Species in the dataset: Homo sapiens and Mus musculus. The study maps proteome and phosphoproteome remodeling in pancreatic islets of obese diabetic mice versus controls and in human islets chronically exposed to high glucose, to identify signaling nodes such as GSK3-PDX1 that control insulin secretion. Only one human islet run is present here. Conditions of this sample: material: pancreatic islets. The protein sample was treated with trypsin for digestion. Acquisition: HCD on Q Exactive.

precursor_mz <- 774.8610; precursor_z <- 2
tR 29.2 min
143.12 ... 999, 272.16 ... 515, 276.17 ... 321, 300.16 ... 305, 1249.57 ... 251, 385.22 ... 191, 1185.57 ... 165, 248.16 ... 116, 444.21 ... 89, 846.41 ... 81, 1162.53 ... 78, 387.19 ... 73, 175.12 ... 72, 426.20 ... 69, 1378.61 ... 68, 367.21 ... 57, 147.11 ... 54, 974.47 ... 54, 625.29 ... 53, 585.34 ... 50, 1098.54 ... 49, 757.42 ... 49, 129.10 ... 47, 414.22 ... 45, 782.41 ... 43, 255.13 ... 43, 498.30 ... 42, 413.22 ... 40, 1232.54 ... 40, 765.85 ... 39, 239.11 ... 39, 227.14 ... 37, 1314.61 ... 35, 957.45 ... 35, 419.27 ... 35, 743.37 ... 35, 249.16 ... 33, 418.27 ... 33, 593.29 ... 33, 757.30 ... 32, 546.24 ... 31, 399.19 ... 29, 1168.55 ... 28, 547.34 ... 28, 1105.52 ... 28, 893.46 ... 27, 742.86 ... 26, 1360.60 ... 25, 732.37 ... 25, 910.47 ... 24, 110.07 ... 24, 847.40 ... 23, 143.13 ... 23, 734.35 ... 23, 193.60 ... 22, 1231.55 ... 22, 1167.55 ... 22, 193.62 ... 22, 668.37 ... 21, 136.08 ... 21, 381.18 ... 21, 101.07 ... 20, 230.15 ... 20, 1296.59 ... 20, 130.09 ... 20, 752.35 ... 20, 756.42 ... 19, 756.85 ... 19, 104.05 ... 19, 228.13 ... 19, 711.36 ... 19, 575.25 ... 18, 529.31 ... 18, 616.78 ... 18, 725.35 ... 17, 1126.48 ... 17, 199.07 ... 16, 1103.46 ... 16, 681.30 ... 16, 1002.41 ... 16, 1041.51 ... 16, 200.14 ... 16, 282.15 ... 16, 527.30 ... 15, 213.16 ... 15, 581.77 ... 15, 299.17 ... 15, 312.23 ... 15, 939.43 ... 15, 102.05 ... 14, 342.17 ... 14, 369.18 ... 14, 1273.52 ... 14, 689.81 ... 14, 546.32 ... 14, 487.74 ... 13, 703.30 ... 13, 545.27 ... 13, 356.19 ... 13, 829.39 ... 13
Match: [Carbamidomethyl]-LESGMQNM[Oxidation]SIHTK (prob. 0.80)
Peak assignments: y1 (147.11) | y2 (248.16) | y3 (385.22) | y4 (498.30) | y5 (585.34) | y6 (732.37) | y7 (846.41) | y8 (974.47) | y8(2+) (487.74) | y9 (1105.52) | y10 (1162.53) | y10(2+) (581.77) | y11 (1249.57) | y11(2+) (625.29) | y12 (1378.61) | y12(2+) (689.81) | b2 (300.16) | b3 (387.19) | b4 (444.21) | b5 (575.25) | b6 (703.30) | y1-18 (129.10) | y1-17 (130.09) | y2-18 (230.15) | y3-18 (367.21) | y6-64 (668.37) | y7-64 (782.41) | y7-17 (829.39) | y8-64 (910.47) | y8-17 (957.45) | y9-64 (1041.51) | y10-64 (1098.54) | y11-64 (1185.57) | y11-18 (1231.55) | y11-17 (1232.54) | y11-64(2+) (593.29) | y11-17(2+) (616.78) | y12-64 (1314.61) | y12-18 (1360.60) | y12-17(2+) (681.30) | b2-18 (282.15) | b3-18 (369.18) | b4-18 (426.20) | a1 (143.12) | a2 (272.16) | prec-18(2+) (765.85) | int HT (239.11) | imm(Q) (101.07) | imm(E) (102.05) | imm(M) (104.05) | imm(H) (110.07)